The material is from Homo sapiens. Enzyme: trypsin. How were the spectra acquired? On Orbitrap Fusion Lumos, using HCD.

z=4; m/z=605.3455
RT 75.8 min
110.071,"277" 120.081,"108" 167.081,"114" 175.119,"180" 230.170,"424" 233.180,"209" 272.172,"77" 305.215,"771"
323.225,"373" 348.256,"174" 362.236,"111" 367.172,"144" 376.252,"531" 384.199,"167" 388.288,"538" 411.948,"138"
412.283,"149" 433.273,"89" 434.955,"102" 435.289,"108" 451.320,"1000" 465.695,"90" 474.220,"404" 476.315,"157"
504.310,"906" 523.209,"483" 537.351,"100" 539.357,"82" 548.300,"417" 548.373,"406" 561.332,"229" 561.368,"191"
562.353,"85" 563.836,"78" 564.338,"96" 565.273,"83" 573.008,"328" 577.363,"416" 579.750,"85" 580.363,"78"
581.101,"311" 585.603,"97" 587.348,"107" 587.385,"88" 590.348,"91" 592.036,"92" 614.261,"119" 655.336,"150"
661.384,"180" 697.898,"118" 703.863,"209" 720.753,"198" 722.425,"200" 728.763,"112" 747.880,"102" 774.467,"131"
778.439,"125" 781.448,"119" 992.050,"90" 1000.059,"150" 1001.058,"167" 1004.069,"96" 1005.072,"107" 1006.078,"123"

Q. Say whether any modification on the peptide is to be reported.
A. Yes, a TMTpro tag on the N-terminus, phosphorylation on S8, a TMTpro tag on K10 and a TMTpro tag on K13.

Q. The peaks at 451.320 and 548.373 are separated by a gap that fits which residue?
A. The residue mass of proline (P) is 97.053, which matches the gap of 97.053.

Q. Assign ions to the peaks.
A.
whole tag 305.215
a1 348.256
b1 376.252
y5+++ 411.948
y5+++ isotope 412.283
b2 433.273
y1 451.320
b3 548.300
y2 548.373
b4 661.384
b5 774.467

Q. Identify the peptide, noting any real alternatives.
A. [+304.2071]-AGDLLEDS[+79.9663]PK[+304.2071]RPK[+304.2071] (high, 99%)

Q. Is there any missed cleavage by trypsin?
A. Cleavage was missed after K10, for a total of 1.

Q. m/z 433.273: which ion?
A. m/z 433.273: b2, the first 2 residues (AG), charge 1+.